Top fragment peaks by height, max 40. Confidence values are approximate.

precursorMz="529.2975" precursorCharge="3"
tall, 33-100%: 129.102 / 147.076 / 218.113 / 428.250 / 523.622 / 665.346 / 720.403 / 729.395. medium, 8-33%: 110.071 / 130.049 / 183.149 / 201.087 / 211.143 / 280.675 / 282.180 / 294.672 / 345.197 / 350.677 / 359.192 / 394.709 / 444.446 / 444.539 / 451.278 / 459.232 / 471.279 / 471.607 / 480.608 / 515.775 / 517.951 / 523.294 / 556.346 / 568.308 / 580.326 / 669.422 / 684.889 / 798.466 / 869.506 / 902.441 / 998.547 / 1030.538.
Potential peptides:
1. KKGHHEAEIKPLAQ (firm)
Mods: none; Error: -1.9 ppm; Explained intensity: 87%; Backbone bonds with an ion: 11 of 13; Protein match: Myoglobin (MB, P02144); Taxon: Homo sapiens; Observed mass: 1584.871 Da; Residues the ladder does not order: G3-H4, P11-L12
Fragment assignments:
imm. H 110.071
b2^2+ 129.102
y1-NH3 130.049
y1 147.076
int(PL-CO) 183.149
y2-NH3 201.087
int(PL) 211.143
y2 218.113
int(PLA) 282.180
b5^2+ 294.672
b6-NH3^2+ 350.677
b6^2+ 359.192
b7^2+ 394.709
y4 428.250
b4 451.278
b8^2+ 459.232
b9^2+ 515.775
parent-H2O^3+ 523.294
parent-NH3^3+ 523.622
y5 556.346
y10^2+ 568.308
y12^2+ 665.346
y6 669.422
b12^2+ 684.889
b13^2+ 720.403
y13^2+ 729.395
y7 798.466
y8 869.506
y9 998.547
b9 1030.538

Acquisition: The sample comes from Homo sapiens. Fragmentation: HCD.